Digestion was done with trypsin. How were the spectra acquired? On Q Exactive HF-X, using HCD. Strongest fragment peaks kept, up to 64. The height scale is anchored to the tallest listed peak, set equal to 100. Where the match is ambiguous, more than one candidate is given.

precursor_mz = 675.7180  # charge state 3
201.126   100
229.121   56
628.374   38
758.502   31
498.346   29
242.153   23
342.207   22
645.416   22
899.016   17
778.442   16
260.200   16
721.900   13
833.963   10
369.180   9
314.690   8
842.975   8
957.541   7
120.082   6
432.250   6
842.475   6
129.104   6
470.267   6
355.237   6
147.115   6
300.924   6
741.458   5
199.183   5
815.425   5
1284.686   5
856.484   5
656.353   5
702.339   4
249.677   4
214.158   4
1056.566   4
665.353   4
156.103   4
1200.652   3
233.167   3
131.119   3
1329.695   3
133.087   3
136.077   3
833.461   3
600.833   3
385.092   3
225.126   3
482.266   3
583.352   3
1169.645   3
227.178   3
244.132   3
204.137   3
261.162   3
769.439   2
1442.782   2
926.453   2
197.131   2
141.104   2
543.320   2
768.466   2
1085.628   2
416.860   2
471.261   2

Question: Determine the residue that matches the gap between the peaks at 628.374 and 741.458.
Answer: Measured gap 113.084 versus residue mass 113.084: a match to leucine or isoleucine (L/I).

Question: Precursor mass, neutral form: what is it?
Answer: 2024.132 Da, found by subtracting 1.00728 from the m/z and multiplying the difference by 3.

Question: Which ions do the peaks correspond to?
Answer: y1 147.115, y2 260.200, y4 432.250, y6 628.374, y6(2+) 314.690, y7 741.458, y8 856.484, y9 957.541, y10 1085.628, y10(2+) 543.320, y11 1200.652, y11(2+) 600.833, y12 1329.695, y12(2+) 665.353, y13 1442.782, y13(2+) 721.900, y14(2+) 778.442, y15(2+) 842.475, y16(2+) 899.016, b2 229.121, b3 342.207, b4 470.267, b5 583.352, b10 1169.645, b11 1284.686, y1-H2O 129.104, y12-H2O(2+) 656.353, y14-H2O(2+) 769.439, y15-H2O(2+) 833.461, y15-NH3(2+) 833.963, a2 201.126, internal PV 197.131, internal IL-CO 199.183, internal LQ-CO 214.158, internal IL 227.178, internal LQ 242.153, internal DK 244.132, internal ILQ 355.237, internal PVGD 369.180, internal PVGDL 482.266, y15(2+) 13C 842.975

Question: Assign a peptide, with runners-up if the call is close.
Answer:
1. DILQIIEDKTDIPVGDLK 0.99